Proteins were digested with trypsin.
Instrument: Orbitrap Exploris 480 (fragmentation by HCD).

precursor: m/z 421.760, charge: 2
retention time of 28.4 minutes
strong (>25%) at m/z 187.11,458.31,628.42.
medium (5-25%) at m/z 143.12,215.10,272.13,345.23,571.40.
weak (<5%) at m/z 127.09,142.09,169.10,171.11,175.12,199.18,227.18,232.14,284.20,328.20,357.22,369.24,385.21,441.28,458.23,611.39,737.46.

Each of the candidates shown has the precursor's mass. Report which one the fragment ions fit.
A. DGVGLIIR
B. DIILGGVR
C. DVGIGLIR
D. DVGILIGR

Option D. Matched b and y ion counts: 3 for A, 1 for B, 7 for C and 9 for D.

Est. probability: 0.99
Ion assignments:
ion	m/z
GI-CO internal	143.12
GI internal	171.11
y1	175.12
a2	187.11
IL-CO internal	199.18
b2	215.10
IL internal	227.18
y2	232.14
b3	272.13
GIL internal	284.20
y3-NH3	328.20
y3	345.23
a4	357.22
b4	385.21
y4-NH3	441.28
y4	458.31
y5	571.40
y6	628.42